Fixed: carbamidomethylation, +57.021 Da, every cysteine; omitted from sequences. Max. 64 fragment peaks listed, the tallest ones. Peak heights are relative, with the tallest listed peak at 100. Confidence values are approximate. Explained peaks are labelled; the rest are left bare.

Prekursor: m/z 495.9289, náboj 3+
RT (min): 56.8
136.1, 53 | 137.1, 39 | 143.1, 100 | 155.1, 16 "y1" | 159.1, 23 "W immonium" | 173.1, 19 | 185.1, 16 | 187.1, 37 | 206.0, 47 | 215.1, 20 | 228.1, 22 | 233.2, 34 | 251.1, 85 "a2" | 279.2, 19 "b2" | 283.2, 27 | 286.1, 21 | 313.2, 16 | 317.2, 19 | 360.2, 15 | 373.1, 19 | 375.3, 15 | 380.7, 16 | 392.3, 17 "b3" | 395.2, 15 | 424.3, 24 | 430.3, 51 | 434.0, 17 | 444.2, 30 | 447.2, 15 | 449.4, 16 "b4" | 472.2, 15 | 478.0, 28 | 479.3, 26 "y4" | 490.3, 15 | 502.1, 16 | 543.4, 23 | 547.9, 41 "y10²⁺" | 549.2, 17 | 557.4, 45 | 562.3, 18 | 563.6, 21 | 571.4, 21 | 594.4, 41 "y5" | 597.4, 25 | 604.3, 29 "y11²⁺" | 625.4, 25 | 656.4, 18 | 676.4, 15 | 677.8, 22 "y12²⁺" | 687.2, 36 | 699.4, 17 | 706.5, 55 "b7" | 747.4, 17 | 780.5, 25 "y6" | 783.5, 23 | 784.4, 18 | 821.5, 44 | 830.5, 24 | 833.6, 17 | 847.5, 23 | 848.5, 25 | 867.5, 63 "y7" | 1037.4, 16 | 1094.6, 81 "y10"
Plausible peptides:
1) MFIGGLSWDTSK[Label:13C(6)15N(2)]K[Label:13C(6)15N(2)], high
Elemental formula: C55[13C]12H104N12[15N]4O19S; Monoisotopic mass: 1484.7668 Da; Precursor error: -1.3 ppm; Bonds covered: 9 of 12; Measured neutral mass: 1484.765 Da; Residues whose order the peaks leave open: G5-L6, T10-K12

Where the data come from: Organism: Homo sapiens. Sample details: strain: HEK293 Flp-In T-REx; material: whole cell lysate; medium: SILAC DMEM high glucose with 10% dialyzed FBS; time: 72 h after siRNA transfection; silac mix: TRABD siRNA versus non-targeting siRNA. Proteins were digested with trypsin. Run on Orbitrap Ascend, fragmented with HCD. Fragment tolerance: 0.5 m/z.